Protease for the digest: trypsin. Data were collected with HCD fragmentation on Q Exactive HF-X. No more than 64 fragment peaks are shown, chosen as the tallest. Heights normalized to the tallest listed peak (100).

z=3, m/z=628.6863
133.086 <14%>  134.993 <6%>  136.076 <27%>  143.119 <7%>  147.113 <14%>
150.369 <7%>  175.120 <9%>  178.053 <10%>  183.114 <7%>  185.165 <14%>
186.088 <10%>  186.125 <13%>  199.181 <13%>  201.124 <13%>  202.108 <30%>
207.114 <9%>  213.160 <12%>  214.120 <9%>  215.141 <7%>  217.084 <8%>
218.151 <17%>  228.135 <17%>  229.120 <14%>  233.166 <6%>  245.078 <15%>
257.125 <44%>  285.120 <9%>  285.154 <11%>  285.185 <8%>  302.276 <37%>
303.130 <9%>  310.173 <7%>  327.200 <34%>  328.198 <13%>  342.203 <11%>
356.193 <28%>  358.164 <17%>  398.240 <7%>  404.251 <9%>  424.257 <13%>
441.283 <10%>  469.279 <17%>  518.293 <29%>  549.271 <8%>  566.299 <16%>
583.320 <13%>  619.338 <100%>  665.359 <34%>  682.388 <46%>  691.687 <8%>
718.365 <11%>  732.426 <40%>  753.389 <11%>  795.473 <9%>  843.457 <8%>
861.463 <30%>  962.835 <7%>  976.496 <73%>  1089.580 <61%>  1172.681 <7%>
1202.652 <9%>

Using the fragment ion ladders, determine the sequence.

The precursor at m/z 628.6863, charge 3+, has a neutral mass of 1883.037 Da.

y ladder, starting at 19.018 for water plus a proton, read from the C-terminus:
y1 147.113: +128.095 = K
y2 218.151: +71.038 = A
y4 404.251: +186.100 = possibly S + V (order not shown)
y5 518.293: +114.042 = N
y6 619.338: +101.045 = T
y7 732.426: +113.088 = L/I
y8 861.463: +129.037 = E
y9 976.496: +115.033 = D
y10 1089.580: +113.084 = L/I
Interval from the last y ion to the full peptide (MH+): 794.46 = a gap, not read here

The b series goes from the N-terminus, and its starting value is a proton (1.007):
b ion 257.125: +256.118 = perhaps Q + Q
b ion 356.193: +99.068 = V
b ion 469.279: +113.086 = L/I
b ion 583.320: +114.041 = N
b ion 682.388: +99.068 = V
b ion 795.473: +113.085 = L/I

Partial sequence: {256.118}VLNVLLDELTN{186.100}AK. L stands for leucine or isoleucine, which have the same mass.

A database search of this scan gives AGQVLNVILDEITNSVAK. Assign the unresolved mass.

The gap of 256.118 is AGQ, calculated 256.117.
The gap of 186.100 is SV, calculated 186.100.
The peptide's calculated mass is 1883.036 Da.

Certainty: 99%
Peak annotations: y1 147.113 | y2 218.151 | y4 404.251 | y5 518.293 | y6 619.338 | y6²⁺ 310.173 | y7 732.426 | y8 861.463 | y9 976.496 | y10 1089.580 | b3 257.125 | b4 356.193 | b5 469.279 | b6 583.320 | b7 682.388 | b8 795.473 | y2-NH3 201.124 | y8-H2O 843.457 | b6-NH3 566.299 | b7-NH3 665.359 | a4 328.198 | a5 441.283 | int. VL-CO 185.165 | int. GQ 186.088 | int. NV-CO 186.125 | int. VL 213.160 | int. NV 214.120 | int. IT 215.141 | int. DE-CO 217.084 | int. QV 228.135 | int. LD 229.120 | int. DE 245.078 | int. TNS-H2O 285.120 | int. GQV 285.154 | int. TNS 303.130 | int. VLN 327.200 | int. ILD 342.203 | int. LDE 358.164 | int. GQVL 398.240